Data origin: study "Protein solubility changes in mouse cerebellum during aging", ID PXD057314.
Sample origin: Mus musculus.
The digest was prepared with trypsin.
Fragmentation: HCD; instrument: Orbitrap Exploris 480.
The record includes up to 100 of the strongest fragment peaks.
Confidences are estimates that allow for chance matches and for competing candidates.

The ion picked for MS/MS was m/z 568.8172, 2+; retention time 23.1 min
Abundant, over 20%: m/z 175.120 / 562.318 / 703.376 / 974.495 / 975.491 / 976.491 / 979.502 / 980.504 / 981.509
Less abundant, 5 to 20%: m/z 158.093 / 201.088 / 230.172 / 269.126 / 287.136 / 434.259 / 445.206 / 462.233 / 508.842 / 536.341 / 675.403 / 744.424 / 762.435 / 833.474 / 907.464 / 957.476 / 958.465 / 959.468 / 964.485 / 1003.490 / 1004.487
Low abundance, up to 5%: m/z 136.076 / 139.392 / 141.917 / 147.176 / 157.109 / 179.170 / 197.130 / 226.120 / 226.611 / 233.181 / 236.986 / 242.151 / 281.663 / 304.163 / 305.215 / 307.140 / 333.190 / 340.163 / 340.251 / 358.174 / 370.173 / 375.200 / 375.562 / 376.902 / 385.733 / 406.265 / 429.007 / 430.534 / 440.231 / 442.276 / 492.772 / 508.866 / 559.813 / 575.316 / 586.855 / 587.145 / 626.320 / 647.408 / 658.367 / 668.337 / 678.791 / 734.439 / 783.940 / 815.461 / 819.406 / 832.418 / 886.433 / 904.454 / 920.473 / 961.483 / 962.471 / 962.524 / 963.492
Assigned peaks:
- 175.120: y1+ +R
- 304.163: y2+ +E
- 375.200: y3+ +A
- 462.233: y4+ +S
- 575.316: y5+ +L
- 703.376: y6+ +Q
- 434.259: b1+ +[TMTpro]-E
- 562.318: b2+ +Q
- 675.403: b3+ +L
- 762.435: b4+ +S
- 833.474: b5+ +A
- 962.524: b6+ +E
- 157.109: y1-H2O+
- 158.093: y1-NH3+
- 287.136: y2-NH3+
- 358.174: y3-NH3+
- 445.206: y4-NH3+
- 744.424: b4-H2O+
- 815.461: b5-H2O+
- 406.265: a1+
- 647.408: a3+
- 734.439: a4+
- 559.813: precursor-H2O++
- 305.215: cleaved tag
Proposed peptides:
1. [TMTpro]-EQLSAER, 99%
Monoisotopic mass: 1135.6158 Da
Share of listed intensity explained: 29%
Bonds covered: 6 of 6
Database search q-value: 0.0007
Stretches of unproven order: none